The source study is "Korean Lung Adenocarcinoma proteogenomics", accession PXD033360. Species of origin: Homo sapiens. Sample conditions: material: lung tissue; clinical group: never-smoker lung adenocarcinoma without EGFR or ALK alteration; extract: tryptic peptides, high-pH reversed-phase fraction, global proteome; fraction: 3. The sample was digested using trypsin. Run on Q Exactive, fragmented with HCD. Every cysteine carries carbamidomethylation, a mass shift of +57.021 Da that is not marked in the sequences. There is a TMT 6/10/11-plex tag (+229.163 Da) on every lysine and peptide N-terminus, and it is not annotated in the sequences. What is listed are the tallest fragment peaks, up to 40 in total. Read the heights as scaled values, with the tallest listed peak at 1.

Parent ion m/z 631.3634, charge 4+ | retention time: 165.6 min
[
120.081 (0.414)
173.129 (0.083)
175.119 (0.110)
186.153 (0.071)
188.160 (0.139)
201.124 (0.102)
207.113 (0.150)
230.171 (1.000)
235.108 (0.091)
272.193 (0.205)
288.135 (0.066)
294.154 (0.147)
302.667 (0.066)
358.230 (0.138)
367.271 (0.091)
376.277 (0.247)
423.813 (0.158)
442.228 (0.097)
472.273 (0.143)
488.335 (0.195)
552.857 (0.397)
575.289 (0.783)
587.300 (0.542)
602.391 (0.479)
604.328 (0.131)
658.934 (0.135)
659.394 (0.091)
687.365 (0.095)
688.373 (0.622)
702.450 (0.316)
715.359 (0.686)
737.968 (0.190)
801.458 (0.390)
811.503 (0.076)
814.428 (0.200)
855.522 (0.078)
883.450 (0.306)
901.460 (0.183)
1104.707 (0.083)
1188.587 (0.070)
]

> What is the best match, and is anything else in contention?
QNDQVSFASLVEELKK
Assignment confidence: 0.99

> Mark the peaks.
cleaved tag 230.171, b4 715.359, b3 587.300, y6^2 602.391, immonium F 120.081, y5^2 552.857, y8^2 702.450, b6-H2O 883.450, y1 376.277, b5 814.428, y4^2 488.335, y9^2 737.968, b6 901.460, y3^2 423.813, internal SF-CO 207.113, b2 472.273, b1 358.230, y7^2 658.934, internal SL 201.124, a4 687.365, y2^2 367.271, internal SF 235.108, internal SL-CO 173.129, y5 1104.707, y10^2 811.503, b9-H2O 1188.587

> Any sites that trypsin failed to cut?
Yes; the enzyme missed 1, after K15.

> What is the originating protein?
Kinectin (KTN1, Q86UP2), residues 786 to 801.

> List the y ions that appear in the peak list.
y1, y2, y3, y4, y5, y6, y7, y8, y9 and y10.